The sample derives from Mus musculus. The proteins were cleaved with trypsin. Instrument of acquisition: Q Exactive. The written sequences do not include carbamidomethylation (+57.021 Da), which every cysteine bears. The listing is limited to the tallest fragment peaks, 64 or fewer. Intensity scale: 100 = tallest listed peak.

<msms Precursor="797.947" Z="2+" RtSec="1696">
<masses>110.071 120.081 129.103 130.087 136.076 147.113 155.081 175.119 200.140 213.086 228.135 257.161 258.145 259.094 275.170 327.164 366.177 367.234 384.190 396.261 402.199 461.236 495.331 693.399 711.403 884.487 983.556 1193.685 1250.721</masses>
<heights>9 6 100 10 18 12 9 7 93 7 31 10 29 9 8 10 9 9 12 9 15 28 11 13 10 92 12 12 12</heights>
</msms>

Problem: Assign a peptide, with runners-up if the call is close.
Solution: ESKGPIVPLNVADQK
Conf.: 99%

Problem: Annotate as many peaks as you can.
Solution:
y1-H2O	129.10
y1-NH3	130.09
y1	147.11
int(GP)	155.08
int(LN-CO)	200.14
int(LN)	228.14
y2-H2O	257.16
y2-NH3	258.15
y2	275.17
b3-H2O	327.16
int(GPIV)	367.23
b4-H2O	384.19
int(KGPI)	396.26
b4	402.20
y4	461.24
b7-H2O	693.40
b7	711.40
y8	884.49
y9	983.56
y11	1193.69
y12	1250.72